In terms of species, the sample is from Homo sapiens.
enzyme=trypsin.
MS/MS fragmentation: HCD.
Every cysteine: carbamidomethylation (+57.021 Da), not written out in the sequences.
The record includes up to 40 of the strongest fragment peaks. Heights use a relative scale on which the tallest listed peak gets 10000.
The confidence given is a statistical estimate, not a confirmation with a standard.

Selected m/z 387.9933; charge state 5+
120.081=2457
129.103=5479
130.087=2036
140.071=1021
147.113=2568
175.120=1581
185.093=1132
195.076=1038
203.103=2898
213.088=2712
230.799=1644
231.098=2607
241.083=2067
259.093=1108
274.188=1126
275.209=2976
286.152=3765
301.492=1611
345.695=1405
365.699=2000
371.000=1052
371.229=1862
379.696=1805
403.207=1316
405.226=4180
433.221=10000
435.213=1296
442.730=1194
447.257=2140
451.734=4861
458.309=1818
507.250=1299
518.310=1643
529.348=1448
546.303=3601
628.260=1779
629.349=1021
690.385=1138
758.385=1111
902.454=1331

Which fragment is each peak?
y1+ +K 147.11, y2+ +K 275.21, y4+ +GD 447.26, y6+ +DK 690.39, y6++ 345.70, y6+++ 230.80, y7++ +D 403.21, y8+ +P 902.45, y8++ 451.73, y8+++ 301.49, b2+ +RE 286.15, b3+ +F 433.22, b4+ +L 546.30, y1-H2O+ 129.10, y1-NH3+ 130.09, y8-H2O++ 442.73, y9-H2O++ 507.25, b6-H2O+ 758.39, b6-H2O++ 379.70, a3+ 405.23, a4+ 518.31, int PD-CO 185.09, int TE-CO 203.10, int PD 213.09, int TE 231.10, int EE-H2O 241.08, int EE 259.09, int PDDKGD 628.26, imm(F) 120.08

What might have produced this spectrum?
REFLTEEEPDDKGDKK
Assignment confidence: near certain
Close rivals: none close

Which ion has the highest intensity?
The ion at m/z 433.221 is b3+, corresponding to the first 3 residues (REF), charge 1+.

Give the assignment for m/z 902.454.
The ion observed at m/z 902.454 is y8+. It represents the last 8 residues (PDDKGDKK), charge 1+.

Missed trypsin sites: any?
It contains 3, located after R1, K12 and K15.